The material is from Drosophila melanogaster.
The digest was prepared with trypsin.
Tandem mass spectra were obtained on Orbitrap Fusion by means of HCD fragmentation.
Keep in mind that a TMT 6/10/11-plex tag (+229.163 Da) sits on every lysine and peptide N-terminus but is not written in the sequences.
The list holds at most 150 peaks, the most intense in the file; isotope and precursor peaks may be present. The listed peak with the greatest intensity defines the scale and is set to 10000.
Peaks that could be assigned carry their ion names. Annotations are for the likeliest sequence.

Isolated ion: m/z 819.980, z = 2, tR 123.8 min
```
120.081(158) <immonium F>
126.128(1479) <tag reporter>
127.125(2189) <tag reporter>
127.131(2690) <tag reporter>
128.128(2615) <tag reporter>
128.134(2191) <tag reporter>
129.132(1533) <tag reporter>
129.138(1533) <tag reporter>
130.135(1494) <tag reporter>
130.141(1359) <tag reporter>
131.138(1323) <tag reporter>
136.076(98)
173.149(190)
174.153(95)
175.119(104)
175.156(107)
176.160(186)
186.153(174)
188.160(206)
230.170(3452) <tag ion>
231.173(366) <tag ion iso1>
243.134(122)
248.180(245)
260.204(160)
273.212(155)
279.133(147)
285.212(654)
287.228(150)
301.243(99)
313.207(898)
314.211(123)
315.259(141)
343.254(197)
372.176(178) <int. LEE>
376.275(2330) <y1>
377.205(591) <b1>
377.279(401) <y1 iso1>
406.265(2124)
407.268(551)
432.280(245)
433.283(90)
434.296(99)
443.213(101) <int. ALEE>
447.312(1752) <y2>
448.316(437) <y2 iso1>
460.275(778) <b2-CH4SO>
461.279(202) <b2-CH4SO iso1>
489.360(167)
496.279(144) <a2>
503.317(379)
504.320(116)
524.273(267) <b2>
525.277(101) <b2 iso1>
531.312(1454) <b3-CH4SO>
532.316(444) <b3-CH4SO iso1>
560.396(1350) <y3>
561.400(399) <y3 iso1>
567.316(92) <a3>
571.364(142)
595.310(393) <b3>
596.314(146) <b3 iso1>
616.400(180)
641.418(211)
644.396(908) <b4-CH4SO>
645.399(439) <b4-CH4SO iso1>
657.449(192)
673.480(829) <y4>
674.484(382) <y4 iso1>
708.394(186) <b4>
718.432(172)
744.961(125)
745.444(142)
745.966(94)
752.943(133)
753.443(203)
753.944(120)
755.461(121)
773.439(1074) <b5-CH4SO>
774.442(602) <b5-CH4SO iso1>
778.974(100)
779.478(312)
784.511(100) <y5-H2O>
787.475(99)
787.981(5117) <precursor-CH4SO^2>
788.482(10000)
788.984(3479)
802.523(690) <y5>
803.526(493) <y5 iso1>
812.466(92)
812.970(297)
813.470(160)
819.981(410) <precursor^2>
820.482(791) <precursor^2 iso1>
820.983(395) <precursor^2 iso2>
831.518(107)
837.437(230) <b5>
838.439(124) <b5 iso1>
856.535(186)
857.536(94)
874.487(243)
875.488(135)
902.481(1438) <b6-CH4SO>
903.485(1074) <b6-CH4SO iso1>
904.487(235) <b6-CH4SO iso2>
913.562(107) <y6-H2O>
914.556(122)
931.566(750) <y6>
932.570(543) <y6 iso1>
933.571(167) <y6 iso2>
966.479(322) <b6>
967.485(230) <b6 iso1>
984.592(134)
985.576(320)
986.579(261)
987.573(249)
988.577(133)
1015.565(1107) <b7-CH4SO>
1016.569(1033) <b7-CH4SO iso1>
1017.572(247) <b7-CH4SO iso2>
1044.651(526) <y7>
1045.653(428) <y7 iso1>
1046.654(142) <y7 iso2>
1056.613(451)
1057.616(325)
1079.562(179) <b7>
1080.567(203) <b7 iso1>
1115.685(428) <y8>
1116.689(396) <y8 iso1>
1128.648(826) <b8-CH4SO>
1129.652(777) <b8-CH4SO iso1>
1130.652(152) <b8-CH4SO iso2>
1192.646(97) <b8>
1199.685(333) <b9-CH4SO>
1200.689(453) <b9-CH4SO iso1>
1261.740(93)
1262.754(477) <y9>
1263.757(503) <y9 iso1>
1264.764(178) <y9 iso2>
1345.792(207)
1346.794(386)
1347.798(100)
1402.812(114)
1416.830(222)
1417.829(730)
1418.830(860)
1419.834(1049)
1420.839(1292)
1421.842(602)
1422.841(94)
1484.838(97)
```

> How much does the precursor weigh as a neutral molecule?
From (m/z − 1.00728) × 2 we get 1637.945 Da.

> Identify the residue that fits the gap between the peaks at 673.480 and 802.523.
Gap 129.043: glutamate (E), residue mass 129.043.

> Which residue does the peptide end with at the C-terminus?
Lysine [K].

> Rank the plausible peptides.
M[Oxidation]FALEELLAK (0.99)

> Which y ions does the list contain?
y1, y2, y3, y4, y5, y6, y7, y8 and y9.

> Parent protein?
GH07821p (mRpS22, Q9VAY9), residues 182 to 191.

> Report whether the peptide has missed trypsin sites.
Missed sites: 0.